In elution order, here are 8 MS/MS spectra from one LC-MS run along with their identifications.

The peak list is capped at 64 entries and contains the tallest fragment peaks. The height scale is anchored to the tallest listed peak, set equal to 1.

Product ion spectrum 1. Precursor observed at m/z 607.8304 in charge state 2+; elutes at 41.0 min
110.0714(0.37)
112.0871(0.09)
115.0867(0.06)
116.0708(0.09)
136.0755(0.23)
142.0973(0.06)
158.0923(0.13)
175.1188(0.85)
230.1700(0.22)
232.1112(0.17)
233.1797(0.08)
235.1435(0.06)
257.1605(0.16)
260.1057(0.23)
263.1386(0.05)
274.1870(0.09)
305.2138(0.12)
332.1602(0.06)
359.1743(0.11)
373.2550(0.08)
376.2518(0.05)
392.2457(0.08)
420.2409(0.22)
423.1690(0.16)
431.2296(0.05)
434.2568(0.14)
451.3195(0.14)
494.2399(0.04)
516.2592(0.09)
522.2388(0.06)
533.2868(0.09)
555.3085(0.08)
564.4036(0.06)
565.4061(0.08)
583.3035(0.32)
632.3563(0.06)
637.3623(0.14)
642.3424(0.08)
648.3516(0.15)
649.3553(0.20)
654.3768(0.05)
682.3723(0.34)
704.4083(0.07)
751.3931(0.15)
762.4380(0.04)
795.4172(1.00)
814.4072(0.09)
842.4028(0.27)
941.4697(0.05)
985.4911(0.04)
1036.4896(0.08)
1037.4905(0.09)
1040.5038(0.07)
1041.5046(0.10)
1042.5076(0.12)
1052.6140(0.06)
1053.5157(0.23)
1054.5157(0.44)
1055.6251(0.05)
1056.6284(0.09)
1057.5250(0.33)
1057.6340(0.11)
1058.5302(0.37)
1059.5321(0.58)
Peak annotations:
mz,ion
175.1188,y1 +R
274.1870,y2 +V
373.2550,y3 +V
533.2868,y4 +C[Carbamidomethyl]
632.3563,y5 +V
795.4172,y6 +Y
420.2409,b1 +[TMTpro]-D
583.3035,b2 +Y
682.3723,b3 +V
842.4028,b4 +C[Carbamidomethyl]
941.4697,b5 +V
158.0923,y1-NH3
257.1605,y2-NH3
516.2592,y4-NH3
392.2457,a1
555.3085,a2
654.3768,a3
814.4072,a4
232.1112,int VC[Carbamidomethyl]-CO
235.1435,int YV-CO
260.1057,int VC[Carbamidomethyl]
263.1386,int YV
359.1743,int VC[Carbamidomethyl]V
423.1690,int YVC[Carbamidomethyl]
522.2388,int YVC[Carbamidomethyl]V
112.0871,R-NH3 immonium
136.0755,Y immonium
305.2138,intact tag
First choice: [TMTpro]-DYVC[Carbamidomethyl]VVR, probability 0.99
Observed mass: 1213.646 Da | Order not fixed by the main ion series: none

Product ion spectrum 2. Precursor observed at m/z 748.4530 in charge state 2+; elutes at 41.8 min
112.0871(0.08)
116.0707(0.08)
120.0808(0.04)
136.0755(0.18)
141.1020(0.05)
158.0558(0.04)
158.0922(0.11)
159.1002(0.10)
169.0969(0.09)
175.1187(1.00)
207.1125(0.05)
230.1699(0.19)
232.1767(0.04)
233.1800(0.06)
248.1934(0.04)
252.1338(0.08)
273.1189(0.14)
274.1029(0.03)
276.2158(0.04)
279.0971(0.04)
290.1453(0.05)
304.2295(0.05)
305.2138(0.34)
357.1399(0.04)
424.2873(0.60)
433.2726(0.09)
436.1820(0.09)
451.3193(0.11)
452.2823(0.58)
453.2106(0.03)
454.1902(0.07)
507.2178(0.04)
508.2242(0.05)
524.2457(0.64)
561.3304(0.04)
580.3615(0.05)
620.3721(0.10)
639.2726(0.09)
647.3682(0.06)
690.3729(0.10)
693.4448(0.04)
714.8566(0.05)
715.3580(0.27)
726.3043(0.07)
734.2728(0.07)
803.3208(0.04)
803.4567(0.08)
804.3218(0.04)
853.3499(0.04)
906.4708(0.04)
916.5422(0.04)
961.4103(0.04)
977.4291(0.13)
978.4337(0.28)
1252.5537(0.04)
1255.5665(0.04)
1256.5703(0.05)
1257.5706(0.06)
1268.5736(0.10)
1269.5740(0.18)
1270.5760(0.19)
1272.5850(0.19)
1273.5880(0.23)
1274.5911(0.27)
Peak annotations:
mz,ion
451.3193,y1 +K[TMTpro]
580.3615,y2 +E
693.4448,y3 +I
433.2726,b1 +[TMTpro]-Q
561.3304,b2 +Q
690.3729,b3 +E
803.4567,b4 +L
916.5422,b5 +I
305.2138,intact tag
First choice: [TMTpro]-QQELIEK[TMTpro], probability 0.85
Observed mass: 1494.891 Da | Order not fixed by the main ion series: none

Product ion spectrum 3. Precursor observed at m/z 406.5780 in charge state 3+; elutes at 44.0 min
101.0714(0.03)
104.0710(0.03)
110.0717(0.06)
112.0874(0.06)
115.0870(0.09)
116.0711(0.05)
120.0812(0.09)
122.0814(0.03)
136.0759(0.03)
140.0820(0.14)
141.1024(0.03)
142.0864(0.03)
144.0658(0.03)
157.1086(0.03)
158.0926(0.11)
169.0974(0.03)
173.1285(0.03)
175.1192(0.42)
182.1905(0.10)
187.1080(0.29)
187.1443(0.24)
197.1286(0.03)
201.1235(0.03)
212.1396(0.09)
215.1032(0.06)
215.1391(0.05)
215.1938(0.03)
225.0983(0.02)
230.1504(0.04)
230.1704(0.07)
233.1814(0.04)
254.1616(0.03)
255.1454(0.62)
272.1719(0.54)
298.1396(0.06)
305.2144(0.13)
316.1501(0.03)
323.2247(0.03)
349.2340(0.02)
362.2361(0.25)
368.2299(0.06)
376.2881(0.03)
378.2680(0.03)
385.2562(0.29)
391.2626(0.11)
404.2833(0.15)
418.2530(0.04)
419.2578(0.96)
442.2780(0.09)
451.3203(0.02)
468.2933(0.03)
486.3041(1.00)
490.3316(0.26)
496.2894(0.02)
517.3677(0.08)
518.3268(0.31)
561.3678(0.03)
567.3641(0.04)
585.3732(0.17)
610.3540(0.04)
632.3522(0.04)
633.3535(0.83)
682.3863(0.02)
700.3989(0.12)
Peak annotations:
mz,ion
175.1192,y1 +R
272.1719,y2 +P
385.2562,y3 +L
486.3041,y4 +T
585.3732,y5 +V
700.3989,y6 +D
362.2361,b1 +[TMTpro]-G
419.2578,b2 +G
518.3268,b3 +V
633.3535,b4 +D
157.1086,y1-H2O
158.0926,y1-NH3
254.1616,y2-H2O
255.1454,y2-NH3
368.2299,y3-NH3
468.2933,y4-H2O
567.3641,y5-H2O
682.3863,y6-H2O
391.2626,a2
490.3316,a3
173.1285,int VT-CO
187.1080,int VD-CO
187.1443,int TL-CO
197.1286,int TL-H2O
201.1235,int VT
215.1032,int VD
215.1391,int TL
298.1396,int DVT-H2O
316.1501,int DVT
112.0874,R-NH3 immonium
305.2144,intact tag
First choice: [TMTpro]-GGVDVTLPR, probability 0.99
Observed mass: 1216.712 Da | Order not fixed by the main ion series: none

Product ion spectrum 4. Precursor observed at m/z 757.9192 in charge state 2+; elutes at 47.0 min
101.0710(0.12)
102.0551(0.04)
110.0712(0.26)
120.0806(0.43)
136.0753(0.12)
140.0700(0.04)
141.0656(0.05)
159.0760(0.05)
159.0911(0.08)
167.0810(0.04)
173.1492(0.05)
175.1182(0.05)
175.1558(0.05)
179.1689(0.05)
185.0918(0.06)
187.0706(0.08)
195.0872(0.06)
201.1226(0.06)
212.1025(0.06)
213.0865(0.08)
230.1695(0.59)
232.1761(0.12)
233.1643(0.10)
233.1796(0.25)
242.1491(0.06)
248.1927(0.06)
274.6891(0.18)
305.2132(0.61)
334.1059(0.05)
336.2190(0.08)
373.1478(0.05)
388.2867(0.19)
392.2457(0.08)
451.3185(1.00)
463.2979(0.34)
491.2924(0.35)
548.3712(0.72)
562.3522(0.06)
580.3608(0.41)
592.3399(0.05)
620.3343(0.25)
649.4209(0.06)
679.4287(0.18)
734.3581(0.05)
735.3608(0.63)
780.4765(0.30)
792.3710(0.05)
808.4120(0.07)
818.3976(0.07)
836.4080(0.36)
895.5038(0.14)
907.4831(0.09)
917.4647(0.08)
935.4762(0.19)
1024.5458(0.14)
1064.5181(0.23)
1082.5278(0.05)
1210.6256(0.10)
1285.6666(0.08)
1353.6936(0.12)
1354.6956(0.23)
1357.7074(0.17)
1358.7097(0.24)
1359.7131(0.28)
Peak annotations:
mz,ion
451.3185,y1 +K[TMTpro]
580.3608,y2 +E
679.4287,y3 +V
780.4765,y4 +T
895.5038,y5 +D
1024.5458,y6 +E
491.2924,b1 +[TMTpro]-W
620.3343,b2 +E
735.3608,b3 +D
836.4080,b4 +T
935.4762,b5 +V
1064.5181,b6 +E
562.3522,y2-H2O
818.3976,b4-H2O
917.4647,b5-H2O
463.2979,a1
592.3399,a2
808.4120,a4
907.4831,a5
201.1226,int TV
102.0551,E immonium
159.0911,W immonium
305.2132,intact tag
First choice: [TMTpro]-WEDTVEK[TMTpro], probability 0.99
Observed mass: 1513.824 Da | Order not fixed by the main ion series: none

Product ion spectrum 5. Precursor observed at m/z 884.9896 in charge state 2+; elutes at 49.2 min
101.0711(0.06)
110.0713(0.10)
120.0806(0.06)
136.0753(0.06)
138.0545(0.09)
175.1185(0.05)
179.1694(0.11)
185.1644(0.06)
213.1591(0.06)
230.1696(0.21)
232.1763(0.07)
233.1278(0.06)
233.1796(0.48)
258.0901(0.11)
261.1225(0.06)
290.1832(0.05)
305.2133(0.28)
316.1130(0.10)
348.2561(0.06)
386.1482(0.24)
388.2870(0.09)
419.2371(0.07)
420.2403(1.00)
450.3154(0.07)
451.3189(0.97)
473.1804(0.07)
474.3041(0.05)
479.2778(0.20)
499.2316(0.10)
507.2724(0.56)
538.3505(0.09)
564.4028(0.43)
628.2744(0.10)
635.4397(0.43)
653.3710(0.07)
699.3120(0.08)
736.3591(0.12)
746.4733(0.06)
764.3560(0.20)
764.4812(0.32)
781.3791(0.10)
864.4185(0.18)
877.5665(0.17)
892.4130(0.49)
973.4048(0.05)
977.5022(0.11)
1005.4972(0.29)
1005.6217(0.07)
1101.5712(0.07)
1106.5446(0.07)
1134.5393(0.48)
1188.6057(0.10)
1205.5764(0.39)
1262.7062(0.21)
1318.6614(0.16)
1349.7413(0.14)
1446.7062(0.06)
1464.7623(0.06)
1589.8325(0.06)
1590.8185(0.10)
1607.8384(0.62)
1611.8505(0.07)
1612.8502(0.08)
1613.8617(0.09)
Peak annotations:
mz,ion
451.3189,y1 +K[TMTpro]
564.4028,y2 +L
635.4397,y3 +A
764.4812,y4 +E
877.5665,y5 +L
1005.6217,y6 +Q
1262.7062,y8 +PC[Carbamidomethyl]
1349.7413,y9 +S
420.2403,b1 +[TMTpro]-D
507.2724,b2 +S
764.3560,b4 +PC[Carbamidomethyl]
892.4130,b5 +Q
1005.4972,b6 +L
1134.5393,b7 +E
1205.5764,b8 +A
1318.6614,b9 +L
746.4733,y4-H2O
479.2778,a2
736.3591,a4
864.4185,a5
977.5022,a6
1106.5446,a7
258.0901,int PC[Carbamidomethyl]
386.1482,int PC[Carbamidomethyl]Q
473.1804,int SPC[Carbamidomethyl]Q
499.2316,int PC[Carbamidomethyl]QL
628.2744,int PC[Carbamidomethyl]QLE
699.3120,int PC[Carbamidomethyl]QLEA
101.0711,Q immonium
305.2133,intact tag
First choice: [TMTpro]-DSPC[Carbamidomethyl]QLEALK[TMTpro], probability 0.99
Observed mass: 1767.965 Da | Order not fixed by the main ion series: P3-C4

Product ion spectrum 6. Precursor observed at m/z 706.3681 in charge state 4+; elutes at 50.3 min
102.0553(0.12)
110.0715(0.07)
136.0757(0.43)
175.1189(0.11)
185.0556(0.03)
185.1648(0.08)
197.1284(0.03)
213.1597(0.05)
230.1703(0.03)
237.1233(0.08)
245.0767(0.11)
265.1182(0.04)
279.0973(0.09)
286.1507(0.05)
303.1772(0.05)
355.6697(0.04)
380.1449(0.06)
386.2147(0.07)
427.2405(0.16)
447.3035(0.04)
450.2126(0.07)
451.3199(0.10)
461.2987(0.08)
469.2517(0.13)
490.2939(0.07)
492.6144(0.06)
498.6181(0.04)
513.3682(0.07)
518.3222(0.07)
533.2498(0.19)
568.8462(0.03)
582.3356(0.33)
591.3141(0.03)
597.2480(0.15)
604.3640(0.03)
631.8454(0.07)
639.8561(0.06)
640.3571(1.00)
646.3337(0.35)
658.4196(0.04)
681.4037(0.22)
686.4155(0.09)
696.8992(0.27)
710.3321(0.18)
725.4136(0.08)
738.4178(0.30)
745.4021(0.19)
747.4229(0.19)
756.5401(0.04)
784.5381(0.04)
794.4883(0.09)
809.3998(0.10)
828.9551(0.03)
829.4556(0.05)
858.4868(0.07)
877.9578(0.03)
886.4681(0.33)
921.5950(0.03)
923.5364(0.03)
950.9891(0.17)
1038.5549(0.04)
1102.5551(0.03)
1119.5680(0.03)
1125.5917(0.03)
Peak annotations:
mz,ion
175.1189,y1 +R
303.1772,y2 +Q
450.2126,y3 +M[Oxidation]
597.2480,y4 +M[Oxidation]
710.3321,y5 +L
355.6697,y5^2
809.3998,y6 +V
784.5381,b4
921.5950,b5 +H
461.2987,b5^2
518.3222,b6^2 +N
640.3571,b8^2 +ED
427.2405,b8^3
696.8992,b9^2 +I
747.4229,b10^2 +T
498.6181,b10^3
828.9551,b11^2 +Y
886.4681,b12^2 +D
591.3141,b12^3
950.9891,b13^2 +E
286.1507,y2-NH3
386.2147,y3-CH4SO
533.2498,y4-CH4SO
646.3337,y5-CH4SO
745.4021,y6-CH4SO
858.4868,y7-CH4SO
1102.5551,y9-CH4SO
631.8454,b8-NH3^2
738.4178,b10-H2O^2
877.9578,b12-NH3^2
756.5401,a4
185.1648,int LV-CO
213.1597,int LV
237.1233,int TY-CO
245.0767,int ED
265.1182,int TY
279.0973,int YD
380.1449,int TYD
102.0553,E immonium
110.0715,H immonium
136.0757,Y immonium
829.4556,b11^2 M+1
First choice: [TMTpro]-RIPIHNEDITYDELVLM[Oxidation]M[Oxidation]QR, probability 0.99
Observed mass: 2821.443 Da | Order not fixed by the main ion series: R1-I4, E7-D8

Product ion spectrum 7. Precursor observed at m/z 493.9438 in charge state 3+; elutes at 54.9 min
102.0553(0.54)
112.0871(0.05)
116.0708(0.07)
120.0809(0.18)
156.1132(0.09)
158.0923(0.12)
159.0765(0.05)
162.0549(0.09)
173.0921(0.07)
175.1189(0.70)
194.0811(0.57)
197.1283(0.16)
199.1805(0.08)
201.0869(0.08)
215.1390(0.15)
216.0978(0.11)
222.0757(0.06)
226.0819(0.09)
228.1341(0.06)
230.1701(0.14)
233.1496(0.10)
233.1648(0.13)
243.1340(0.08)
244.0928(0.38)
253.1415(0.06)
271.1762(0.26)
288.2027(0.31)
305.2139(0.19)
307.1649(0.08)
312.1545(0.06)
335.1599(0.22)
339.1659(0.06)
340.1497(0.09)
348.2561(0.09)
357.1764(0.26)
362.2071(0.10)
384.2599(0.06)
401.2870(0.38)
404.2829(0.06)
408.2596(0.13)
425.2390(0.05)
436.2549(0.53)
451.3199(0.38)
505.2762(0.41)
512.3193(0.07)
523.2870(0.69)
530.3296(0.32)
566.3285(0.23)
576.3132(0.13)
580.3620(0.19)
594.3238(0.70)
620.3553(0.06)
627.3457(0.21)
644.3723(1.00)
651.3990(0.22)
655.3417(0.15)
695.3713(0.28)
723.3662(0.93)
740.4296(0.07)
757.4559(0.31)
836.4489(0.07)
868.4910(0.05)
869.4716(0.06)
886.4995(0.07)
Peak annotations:
mz,ion
175.1189,y1 +R
288.2027,y2 +I
401.2870,y3 +I
530.3296,y4 +E
644.3723,y5 +N
757.4559,y6 +I
886.4995,y7 +E
436.2549,b1 +[TMTpro]-M
523.2870,b2 +S
594.3238,b3 +A
723.3662,b4 +E
836.4489,b5 +I
158.0923,y1-NH3
271.1762,y2-NH3
384.2599,y3-NH3
512.3193,y4-H2O
627.3457,y5-NH3
740.4296,y6-NH3
868.4910,y7-H2O
869.4716,y7-NH3
505.2762,b2-H2O
576.3132,b3-H2O
408.2596,a1
566.3285,a3
695.3713,a4
159.0765,int SA
173.0921,int AE-CO
201.0869,int AE
215.1390,int EI-CO
216.0978,int NE-CO
226.0819,int NE-H2O
228.1341,int IN
243.1340,int EI
244.0928,int NE
339.1659,int EIN-H2O
357.1764,int EIN
102.0553,E immonium
112.0871,R-NH3 immonium
305.2139,intact tag
First choice: [TMTpro]-MSAEINEIIR, probability 0.99
Observed mass: 1478.810 Da | Order not fixed by the main ion series: none

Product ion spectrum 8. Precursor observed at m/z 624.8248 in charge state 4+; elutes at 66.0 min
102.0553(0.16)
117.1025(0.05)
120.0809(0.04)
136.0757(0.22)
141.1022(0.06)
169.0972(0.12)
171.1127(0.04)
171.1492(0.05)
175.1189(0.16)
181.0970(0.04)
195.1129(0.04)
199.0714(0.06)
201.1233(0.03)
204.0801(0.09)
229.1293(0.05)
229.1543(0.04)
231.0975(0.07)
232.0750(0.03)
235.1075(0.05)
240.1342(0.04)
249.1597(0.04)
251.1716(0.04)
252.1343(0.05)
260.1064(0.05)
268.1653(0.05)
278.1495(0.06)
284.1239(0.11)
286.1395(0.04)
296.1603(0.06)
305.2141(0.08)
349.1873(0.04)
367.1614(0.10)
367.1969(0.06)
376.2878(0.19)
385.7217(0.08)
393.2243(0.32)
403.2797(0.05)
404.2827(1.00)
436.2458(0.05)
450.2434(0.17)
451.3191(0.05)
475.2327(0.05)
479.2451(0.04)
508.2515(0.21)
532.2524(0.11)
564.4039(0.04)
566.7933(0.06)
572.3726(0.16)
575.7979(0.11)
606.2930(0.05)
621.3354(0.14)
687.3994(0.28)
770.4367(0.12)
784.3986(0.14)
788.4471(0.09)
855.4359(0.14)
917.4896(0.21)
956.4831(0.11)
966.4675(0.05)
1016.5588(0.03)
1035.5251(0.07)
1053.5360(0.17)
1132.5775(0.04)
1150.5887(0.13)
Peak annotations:
mz,ion
175.1189,y1 +R
393.2243,y3 +FA
508.2515,y4 +D
621.3354,y5 +I
784.3986,y6 +Y
855.4359,y7 +A
956.4831,y8 +T
1053.5360,y9 +P
1150.5887,y10 +P
575.7979,y10^2
404.2827,b1 +[TMTpro]-V
572.3726,b3 +PA
687.3994,b4 +D
788.4471,b5 +T
917.4896,b6 +E
1016.5588,b7 +V
229.1293,y2-NH3
1035.5251,y9-H2O
1132.5775,y10-H2O
566.7933,y10-H2O^2
770.4367,b5-H2O
376.2878,a1
141.1022,int PA-CO
169.0972,int PA
195.1129,int PP
204.0801,int C[Carbamidomethyl]A-CO
231.0975,int TE
232.0750,int C[Carbamidomethyl]A
235.1075,int AY
260.1064,int VC[Carbamidomethyl]
278.1495,int PPT-H2O
284.1239,int PAD
296.1603,int PPT
367.1969,int APPT
102.0553,E immonium
120.0809,F immonium
136.0757,Y immonium
305.2141,intact tag
First choice: [TMTpro]-VPADTEVVC[Carbamidomethyl]APPTAYIDFAR, probability 0.99
Observed mass: 2495.270 Da | Order not fixed by the main ion series: P2-A3, V8-A10, F18-A19

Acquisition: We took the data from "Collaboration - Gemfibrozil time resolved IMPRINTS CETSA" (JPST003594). Sample organism: Homo sapiens. The sample: strain: PC3; fraction: 7. Digest: trypsin. The fragmentation method was HCD, and the measurements were made on Q Exactive.